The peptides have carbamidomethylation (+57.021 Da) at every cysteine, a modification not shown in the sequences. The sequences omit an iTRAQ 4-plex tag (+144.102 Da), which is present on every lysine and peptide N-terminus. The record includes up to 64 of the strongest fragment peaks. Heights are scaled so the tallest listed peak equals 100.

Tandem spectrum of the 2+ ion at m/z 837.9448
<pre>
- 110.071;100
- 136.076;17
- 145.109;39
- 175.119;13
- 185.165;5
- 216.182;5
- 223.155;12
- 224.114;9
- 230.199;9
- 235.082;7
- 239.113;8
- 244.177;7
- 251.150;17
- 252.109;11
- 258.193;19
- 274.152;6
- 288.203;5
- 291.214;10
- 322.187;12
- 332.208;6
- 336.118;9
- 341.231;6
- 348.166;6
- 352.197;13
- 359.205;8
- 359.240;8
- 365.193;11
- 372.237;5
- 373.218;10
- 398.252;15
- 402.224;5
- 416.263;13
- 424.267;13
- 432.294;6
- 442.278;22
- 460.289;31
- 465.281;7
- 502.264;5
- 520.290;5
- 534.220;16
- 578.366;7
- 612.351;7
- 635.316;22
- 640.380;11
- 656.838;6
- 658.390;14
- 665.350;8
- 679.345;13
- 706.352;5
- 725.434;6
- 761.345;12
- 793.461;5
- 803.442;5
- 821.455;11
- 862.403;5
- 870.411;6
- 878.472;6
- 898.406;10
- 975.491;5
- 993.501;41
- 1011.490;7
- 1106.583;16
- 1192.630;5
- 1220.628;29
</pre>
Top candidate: LTTPTYGDLNHLVS - 0.99
Modifications: only the fixed ones
Chemical formula: C72[13C]3H119N18[15N]O24
Precursor error: +0.2 ppm
Matched intensity: 63%
Backbone bonds with an ion: 10 of 13
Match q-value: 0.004
Specificity: one end was not made by the enzyme
Order not fixed by the main ion series: P4-T5, L12-S14
Assignments: 258.19: b1; 359.24: b2; 460.29: b3; 658.39: b5; 821.46: b6; 878.47: b7; 993.50: b8; 1106.58: b9; 1220.63: b10; 679.35: b11^2+; 341.23: b2-18; 442.28: b3-18; 640.38: b5-18; 803.44: b6-18; 975.49: b8-18; 230.20: a1; 432.29: a3; 793.46: a6; 1192.63: a10; 223.16: internal HL-28; 224.11: internal NH-28; 251.15: internal HL; 252.11: internal NH; 336.12: internal YGD; 365.19: internal LNH; 534.22: internal PTYGD; 110.07: imm. H; 136.08: imm. Y; 145.11: whole tag

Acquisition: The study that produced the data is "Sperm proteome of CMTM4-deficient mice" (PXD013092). The sample under study is from Mus musculus. Sample details: material: sperm; itraq mix: Cmtm4 knockout and wild type. Enzymatic digestion was performed using trypsin. Instrument for these spectra: Q Exactive.